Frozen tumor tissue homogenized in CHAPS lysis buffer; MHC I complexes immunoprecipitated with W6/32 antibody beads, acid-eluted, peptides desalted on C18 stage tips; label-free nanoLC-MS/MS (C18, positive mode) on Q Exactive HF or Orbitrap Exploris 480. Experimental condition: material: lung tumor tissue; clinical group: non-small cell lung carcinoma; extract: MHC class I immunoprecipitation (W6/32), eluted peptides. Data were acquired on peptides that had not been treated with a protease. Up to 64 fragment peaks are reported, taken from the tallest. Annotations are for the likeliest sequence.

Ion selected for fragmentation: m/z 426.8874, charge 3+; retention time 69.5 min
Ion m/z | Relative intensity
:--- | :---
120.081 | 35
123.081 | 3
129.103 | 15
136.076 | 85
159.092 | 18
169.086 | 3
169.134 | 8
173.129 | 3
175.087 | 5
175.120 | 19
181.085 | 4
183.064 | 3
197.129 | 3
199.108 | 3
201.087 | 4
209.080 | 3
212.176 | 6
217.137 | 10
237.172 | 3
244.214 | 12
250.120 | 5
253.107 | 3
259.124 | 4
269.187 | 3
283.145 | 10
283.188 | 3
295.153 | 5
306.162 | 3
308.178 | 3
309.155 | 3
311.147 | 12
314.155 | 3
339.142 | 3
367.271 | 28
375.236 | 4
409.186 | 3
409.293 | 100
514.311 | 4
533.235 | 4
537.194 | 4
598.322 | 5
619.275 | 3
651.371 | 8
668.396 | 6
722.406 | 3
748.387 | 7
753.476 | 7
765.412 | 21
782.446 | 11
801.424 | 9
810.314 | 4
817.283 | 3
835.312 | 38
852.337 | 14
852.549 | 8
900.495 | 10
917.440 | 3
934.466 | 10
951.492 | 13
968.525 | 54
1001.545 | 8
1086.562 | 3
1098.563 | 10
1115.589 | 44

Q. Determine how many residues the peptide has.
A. Number of residues: 9.

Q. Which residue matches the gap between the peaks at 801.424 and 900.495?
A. Spacing 99.071 -> valine (V), residue mass 99.068.

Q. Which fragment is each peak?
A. 175.12 is y1 | 308.18 is y4++ | 801.42 is y5 | 900.50 is y6 | 1001.55 is y7 | 598.32 is y4-NH3 | 250.12 is a2 | 120.08 is F immonium | 136.08 is Y immonium | 159.09 is W immonium

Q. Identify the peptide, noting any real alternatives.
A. NYTVWHFRR
Assignment confidence: 95%

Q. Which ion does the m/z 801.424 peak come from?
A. Peak at m/z 801.424, assigned y5: the last 5 residues (WHFRR), charge 1+.

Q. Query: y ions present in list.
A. y1, y4, y5, y6 and y7.

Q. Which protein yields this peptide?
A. Protein farnesyltransferase/geranylgeranyltransferase type-1 subunit alpha (FNTA, P49354), residues 130 to 138.